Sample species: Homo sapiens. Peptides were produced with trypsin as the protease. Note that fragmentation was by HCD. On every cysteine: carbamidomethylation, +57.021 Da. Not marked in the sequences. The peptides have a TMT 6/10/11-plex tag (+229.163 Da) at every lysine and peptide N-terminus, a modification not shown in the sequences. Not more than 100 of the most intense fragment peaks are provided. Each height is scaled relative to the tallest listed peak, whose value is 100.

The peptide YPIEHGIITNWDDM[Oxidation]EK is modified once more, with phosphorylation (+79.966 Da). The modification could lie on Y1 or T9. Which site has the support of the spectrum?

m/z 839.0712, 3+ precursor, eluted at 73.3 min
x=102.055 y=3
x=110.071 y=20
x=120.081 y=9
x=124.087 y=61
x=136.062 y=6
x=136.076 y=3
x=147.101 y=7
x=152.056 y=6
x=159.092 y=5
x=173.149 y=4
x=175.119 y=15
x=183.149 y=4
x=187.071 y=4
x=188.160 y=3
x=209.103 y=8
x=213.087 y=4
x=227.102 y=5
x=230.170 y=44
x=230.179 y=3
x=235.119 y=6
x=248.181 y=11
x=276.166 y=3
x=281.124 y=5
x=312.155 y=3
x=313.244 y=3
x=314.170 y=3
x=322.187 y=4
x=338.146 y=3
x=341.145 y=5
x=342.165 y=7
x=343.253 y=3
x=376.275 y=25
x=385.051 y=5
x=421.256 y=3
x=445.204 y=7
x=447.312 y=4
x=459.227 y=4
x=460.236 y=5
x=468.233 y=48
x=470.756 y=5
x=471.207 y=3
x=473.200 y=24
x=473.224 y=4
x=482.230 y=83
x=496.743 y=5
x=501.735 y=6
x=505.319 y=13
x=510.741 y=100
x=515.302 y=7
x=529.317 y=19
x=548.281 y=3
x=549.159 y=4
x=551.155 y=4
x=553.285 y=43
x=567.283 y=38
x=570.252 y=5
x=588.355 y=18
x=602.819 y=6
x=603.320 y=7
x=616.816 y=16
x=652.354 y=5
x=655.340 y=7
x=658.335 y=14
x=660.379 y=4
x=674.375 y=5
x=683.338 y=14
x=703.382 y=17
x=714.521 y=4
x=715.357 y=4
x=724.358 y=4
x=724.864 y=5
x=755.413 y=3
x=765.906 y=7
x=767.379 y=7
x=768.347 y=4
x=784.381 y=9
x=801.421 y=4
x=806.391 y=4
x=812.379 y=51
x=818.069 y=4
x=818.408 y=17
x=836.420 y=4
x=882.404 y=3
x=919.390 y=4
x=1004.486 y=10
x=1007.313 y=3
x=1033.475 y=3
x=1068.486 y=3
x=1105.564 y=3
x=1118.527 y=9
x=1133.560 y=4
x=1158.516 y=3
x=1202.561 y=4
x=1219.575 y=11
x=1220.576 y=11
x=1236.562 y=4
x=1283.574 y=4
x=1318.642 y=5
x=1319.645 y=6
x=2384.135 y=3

A modification at Y1 accounts for b1 at 473.200, b8^2 at 616.816 and b4 at 812.379, whereas one at T9 does not. The location is Y1: Y[Phospho]PIEHGIITNWDDM[Oxidation]EK.

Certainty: high, 99%
Ions assigned: 812.38 b4, 230.17 intact tag, 376.28 y1, 473.20 b1, 110.07 imm(H), 588.36 y3-64, 703.38 y4-64, 818.41 y5-64, 616.82 b8^2, 683.34 b3, 658.34 b9-18^2, 505.32 y2, 1220.58 y8-64 iso1, 1219.58 y8-64, 1004.49 y6-64, 1118.53 y7-64, 784.38 a4, 655.34 a3, 445.20 a1, 767.38 y4, 570.25 b2, 159.09 imm(W), 652.35 y3, 724.86 b10^2 iso1, 1283.57 y8, 724.36 b10^2, 715.36 b10-18^2, 882.40 y5, 102.06 imm(E), 421.26 internal HGII, 1068.49 y6, 136.08 imm(Y)